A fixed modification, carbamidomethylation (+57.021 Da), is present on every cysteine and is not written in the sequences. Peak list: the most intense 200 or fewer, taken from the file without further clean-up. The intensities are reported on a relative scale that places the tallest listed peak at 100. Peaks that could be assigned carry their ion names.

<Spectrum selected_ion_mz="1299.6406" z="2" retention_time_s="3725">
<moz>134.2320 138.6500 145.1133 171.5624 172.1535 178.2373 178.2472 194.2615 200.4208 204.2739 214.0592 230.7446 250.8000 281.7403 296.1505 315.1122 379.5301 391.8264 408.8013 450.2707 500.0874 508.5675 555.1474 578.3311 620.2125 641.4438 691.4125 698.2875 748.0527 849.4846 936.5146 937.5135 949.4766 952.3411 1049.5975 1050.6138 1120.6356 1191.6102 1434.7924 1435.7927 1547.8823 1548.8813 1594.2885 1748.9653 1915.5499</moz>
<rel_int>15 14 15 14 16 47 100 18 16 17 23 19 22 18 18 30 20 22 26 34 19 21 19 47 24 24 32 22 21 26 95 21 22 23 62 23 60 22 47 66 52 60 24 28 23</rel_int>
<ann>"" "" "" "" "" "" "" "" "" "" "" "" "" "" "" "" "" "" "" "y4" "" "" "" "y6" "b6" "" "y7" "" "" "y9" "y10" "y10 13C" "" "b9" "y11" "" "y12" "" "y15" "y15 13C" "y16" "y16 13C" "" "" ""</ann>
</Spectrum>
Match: GDQMGMCATVINSLALSSALGAFGVK, 90%
PTMs: only the fixed ones
Chemical formula: C110H184N30O36S3
Error: +0.6 ppm
Neutral mass: 2597.267 Da
Residues whose order the peaks leave open: G1-M6, C7-T9, N12-L14, S18-A19, G21-A22, F23-K26

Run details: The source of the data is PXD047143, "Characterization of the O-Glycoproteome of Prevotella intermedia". The material is from Prevotella intermedia ATCC 25611 = DSM 20706. Conditions of this sample: strain: ATCC 25611. Proteins were proteolysed with trypsin. MS/MS on Orbitrap Fusion Lumos, fragmentation by HCD.